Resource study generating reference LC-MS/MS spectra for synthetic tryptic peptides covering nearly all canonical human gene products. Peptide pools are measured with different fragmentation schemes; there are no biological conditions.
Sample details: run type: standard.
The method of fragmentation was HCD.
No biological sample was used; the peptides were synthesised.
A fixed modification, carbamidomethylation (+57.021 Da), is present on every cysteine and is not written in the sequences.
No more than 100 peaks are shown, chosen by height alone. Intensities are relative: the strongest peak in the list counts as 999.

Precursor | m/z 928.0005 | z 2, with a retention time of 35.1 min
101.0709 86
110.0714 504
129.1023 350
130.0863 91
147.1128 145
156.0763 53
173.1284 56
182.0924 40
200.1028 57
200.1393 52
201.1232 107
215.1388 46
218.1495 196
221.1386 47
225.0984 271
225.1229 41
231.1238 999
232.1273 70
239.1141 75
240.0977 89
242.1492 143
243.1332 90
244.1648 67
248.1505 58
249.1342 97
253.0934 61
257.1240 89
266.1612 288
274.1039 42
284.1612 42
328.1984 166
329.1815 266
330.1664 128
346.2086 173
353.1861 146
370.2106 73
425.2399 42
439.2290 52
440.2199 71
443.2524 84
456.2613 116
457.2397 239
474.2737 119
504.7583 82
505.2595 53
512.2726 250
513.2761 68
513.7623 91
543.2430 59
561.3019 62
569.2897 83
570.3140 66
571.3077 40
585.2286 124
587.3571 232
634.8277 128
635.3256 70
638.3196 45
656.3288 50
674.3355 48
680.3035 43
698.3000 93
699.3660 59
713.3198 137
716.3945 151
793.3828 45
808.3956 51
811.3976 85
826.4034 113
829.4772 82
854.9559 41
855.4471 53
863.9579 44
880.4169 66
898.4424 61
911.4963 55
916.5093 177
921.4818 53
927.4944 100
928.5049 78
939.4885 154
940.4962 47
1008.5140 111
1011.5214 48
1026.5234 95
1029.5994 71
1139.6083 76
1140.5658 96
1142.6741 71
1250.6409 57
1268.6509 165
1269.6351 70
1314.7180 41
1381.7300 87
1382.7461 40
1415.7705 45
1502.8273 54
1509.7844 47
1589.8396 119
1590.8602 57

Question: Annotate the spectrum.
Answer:
imm Q	101.07
imm H	110.07
y1-H2O	129.10
y1-NH3	130.09
y1	147.11
int QA	200.10
y2-H2O	200.14
y2-NH3	201.12
int LE-CO	215.14
y2	218.15
int HS	225.10
int LE-H2O	225.12
int LQ	242.15
int LE	243.13
b2-H2O	248.15
b2-NH3	249.13
int QQ	257.12
b2	266.16
int TGD	274.10
y3-H2O	328.20
y3-NH3	329.18
int SLE	330.17
y3	346.21
int LQQ	370.21
b4	440.22
int LSLE	443.25
y4-NH3	457.24
y4	474.27
b10-H2O++	504.76
b10-H2O++ isotope	505.26
b10++	513.76
b11-H2O++	561.30
b11++	570.31
y5	587.36
b12++	634.83
b12++ isotope	635.33
y6-NH3	699.37
b7	713.32
y6	716.39
b8-H2O	808.40
b8	826.40
y7	829.48
b16++	854.96
y16-NH3++	855.45
y16++	863.96
a9	911.50
y8	916.51
b9-H2O	921.48
b9	939.49
b9 isotope	940.50
b10-H2O	1008.51
b10	1026.52
y9	1029.60
b11	1139.61
y10	1142.67
b12-H2O	1250.64
b12	1268.65
y12	1314.72
b13	1381.73
y13	1415.77
y14	1502.83
b14	1509.78
y15	1589.84

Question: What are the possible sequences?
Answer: {"KHSSTGDLLSLELQQAK": "99%"}

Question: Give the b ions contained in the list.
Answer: b2, b4, b7, b8, b9, b10, b11, b12, b13, b14 and b16.